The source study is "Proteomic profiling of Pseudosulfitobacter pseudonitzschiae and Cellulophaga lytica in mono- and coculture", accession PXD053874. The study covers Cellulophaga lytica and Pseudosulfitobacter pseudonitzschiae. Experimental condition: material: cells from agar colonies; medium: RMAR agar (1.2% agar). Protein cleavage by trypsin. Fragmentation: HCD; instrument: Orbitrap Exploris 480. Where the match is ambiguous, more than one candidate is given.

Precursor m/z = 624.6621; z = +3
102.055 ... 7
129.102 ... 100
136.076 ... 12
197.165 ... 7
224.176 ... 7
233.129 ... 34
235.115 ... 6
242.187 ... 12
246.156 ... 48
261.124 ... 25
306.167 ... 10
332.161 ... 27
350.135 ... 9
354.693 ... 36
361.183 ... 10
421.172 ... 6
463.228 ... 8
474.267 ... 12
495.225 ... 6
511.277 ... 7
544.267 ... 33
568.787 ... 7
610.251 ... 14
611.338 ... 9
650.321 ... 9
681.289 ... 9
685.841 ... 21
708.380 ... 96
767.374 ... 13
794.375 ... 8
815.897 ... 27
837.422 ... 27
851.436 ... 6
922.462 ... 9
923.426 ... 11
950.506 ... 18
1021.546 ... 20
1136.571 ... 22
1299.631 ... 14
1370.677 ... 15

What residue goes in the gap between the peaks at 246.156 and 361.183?
Spacing 115.027 -> aspartate (D), residue mass 115.027.

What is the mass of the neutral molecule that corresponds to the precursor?
In daltons, 1870.964, from (m/z − 1.00728) × 3.

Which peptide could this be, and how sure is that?
KLPYAYDALEPHIDAR
Confidence: secure

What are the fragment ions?
708.380 is y_6; 246.156 is y_2; 354.693 is y_6(2+); 233.129 is int(PY-CO); 544.267 is y_14(3+); 332.161 is int(PYA); 837.422 is y_7; 815.897 is y_14(2+); 261.124 is int(PY); 1136.571 is y_10; 685.841 is y_12(2+); 1021.546 is y_9; 950.506 is y_8; 1370.677 is y_12; 610.251 is int(PYAYD); 1299.631 is y_11; 767.374 is y_13(2+); 136.076 is immonium Y; 242.187 is b_2; 474.267 is y_4; 361.183 is y_3; 306.167 is y_5(2+); 650.321 is y_11(2+); 350.135 is int(AYD); 922.462 is b_8; 681.289 is int(PYAYDA); 463.228 is int(PHID); 102.055 is immonium E; 511.277 is y_9(2+); 224.176 is b_2-H2O; 568.787 is y_10(2+); 495.225 is int(PYAY); 421.172 is int(AYDA); 851.436 is b_7